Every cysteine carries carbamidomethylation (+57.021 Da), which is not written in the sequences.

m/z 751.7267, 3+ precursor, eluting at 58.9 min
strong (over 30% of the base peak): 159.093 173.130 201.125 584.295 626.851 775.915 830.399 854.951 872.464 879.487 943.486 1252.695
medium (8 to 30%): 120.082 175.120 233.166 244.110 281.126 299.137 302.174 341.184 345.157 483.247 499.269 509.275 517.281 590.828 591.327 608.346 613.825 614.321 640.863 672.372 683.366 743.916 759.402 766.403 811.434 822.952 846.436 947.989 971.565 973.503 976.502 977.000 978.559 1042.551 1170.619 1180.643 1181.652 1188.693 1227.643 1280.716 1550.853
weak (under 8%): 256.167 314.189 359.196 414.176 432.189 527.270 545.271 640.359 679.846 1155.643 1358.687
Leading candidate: SLTGWSAPSNPLVIM(+15.99)VTGNHR (confident, 99%)
Mods: oxidation on M15; Theoretical neutral mass: 2252.1372 Da; Matched intensity: 74%; Cleavages seen: 15 of 20; Organism: Homo sapiens; Precursor neutral mass: 2252.158 Da; Order not shown by the fragments: S1-L2, P8-N10, G18-H20
Peak identities: y1 +R = 175.120, y4 +GNH = 483.247, y5 +T = 584.295, y6 +V = 683.366, y7 +M(+15.99) = 830.399, y8 +I = 943.486, y9 +V = 1042.551, y10 +L = 1155.643, y11 +P = 1252.695, y11²⁺ = 626.851, y14²⁺ +PSN = 775.915, y15²⁺ +A = 811.434, y16²⁺ +S = 854.951, y17²⁺ +W = 947.989, y18²⁺ +G = 976.502, b2 +SL = 201.125, b3 +T = 302.174, b4 +G = 359.196, b5 +W = 545.271, y7-CH4SO = 766.403, y8-CH4SO = 879.487, y9-CH4SO = 978.559, y11-CH4SO = 1188.693, y14-CH4SO²⁺ = 743.916, y16-CH4SO²⁺ = 822.952, y16-NH3²⁺ = 846.436, b4-H2O = 341.184, b5-H2O = 527.270, a2 = 173.130, a5 = 517.281, internal-GW = 244.110, internal-PSN-H2O = 281.126, internal-PSN = 299.137, internal-TGW = 345.157, internal-TGWS = 432.189, internal-PSNPL = 509.275, internal-PSNPLV = 608.346, W immonium = 159.093, y18²⁺ iso1 = 977.000

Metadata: Source species: Homo sapiens. Peptides were fragmented with HCD.